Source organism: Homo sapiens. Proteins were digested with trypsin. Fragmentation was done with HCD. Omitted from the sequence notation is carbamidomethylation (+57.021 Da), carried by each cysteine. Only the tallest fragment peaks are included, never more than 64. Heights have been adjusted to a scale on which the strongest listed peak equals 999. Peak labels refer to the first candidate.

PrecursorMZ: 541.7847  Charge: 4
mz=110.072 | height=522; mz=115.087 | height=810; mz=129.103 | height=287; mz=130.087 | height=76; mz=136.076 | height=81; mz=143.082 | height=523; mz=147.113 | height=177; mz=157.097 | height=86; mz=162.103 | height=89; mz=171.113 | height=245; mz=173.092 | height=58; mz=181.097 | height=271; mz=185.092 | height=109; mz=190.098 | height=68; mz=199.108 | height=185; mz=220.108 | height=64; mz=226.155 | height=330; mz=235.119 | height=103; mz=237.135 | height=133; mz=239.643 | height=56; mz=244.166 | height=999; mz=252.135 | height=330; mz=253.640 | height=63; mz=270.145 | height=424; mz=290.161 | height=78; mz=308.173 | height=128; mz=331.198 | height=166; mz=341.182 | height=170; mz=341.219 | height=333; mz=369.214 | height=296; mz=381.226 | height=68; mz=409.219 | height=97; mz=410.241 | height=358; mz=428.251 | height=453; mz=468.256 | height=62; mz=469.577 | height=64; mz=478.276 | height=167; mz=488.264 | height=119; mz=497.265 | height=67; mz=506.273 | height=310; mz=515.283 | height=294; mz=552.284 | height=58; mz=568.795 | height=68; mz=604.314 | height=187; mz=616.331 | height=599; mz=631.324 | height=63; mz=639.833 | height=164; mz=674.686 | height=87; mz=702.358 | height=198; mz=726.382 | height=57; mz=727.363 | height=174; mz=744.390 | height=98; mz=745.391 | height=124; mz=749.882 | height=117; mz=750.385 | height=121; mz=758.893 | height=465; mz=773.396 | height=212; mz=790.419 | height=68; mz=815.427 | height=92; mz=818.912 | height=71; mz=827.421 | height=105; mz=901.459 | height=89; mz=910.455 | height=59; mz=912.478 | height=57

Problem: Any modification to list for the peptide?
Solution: The answer is no.

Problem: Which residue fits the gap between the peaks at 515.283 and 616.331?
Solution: Observed difference: 101.048. Matching residue: threonine (T). Residue mass: 101.048.

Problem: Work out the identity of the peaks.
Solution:
imm(H) 110.072
a(2) 115.087
y(1)-H2O 129.103
y(1)-NH3 130.087
imm(Y) 136.076
b(2) 143.082
y(1) 147.113
y(3)-H2O(2+) 157.097
int. AV 171.113
int. TA 173.092
int. PT-H2O 181.097
int. SP 185.092
int. PT 199.108
y(2)-H2O 226.155
int. HP 235.119
int. VH 237.135
y(2) 244.166
int. APT-H2O 252.135
int. APT 270.145
int. AVH 308.173
y(3) 331.198
b(4) 341.182
int. PTAV 369.214
int. TAVH 409.219
y(4)-H2O 410.241
y(4) 428.251
int. PVRD 468.256
int. PTAVH 506.273
y(5) 515.283
y(6) 616.331
b(12)-NH3(2+) 631.324
b(12)(2+) 639.833
y(19)(3+) 674.686
b(14)-NH3(2+) 702.358
y(7)-H2O 726.382
y(7)-NH3 727.363
y(7) 744.390
y(14)-H2O(2+) 749.882
y(14)-NH3(2+) 750.385
y(14)(2+) 758.893
y(8) 815.427
y(15)-NH3(2+) 818.912
y(15)(2+) 827.421
y(17)(2+) 912.478

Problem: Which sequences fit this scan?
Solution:
1. AAPTAVHPVRDYAAQTSPSPK (confidence 0.99)

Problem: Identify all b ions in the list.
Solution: b2, b4 and b12.

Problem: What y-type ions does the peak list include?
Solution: y1, y2, y3, y4, y5, y6, y7, y8, y14, y15, y17 and y19.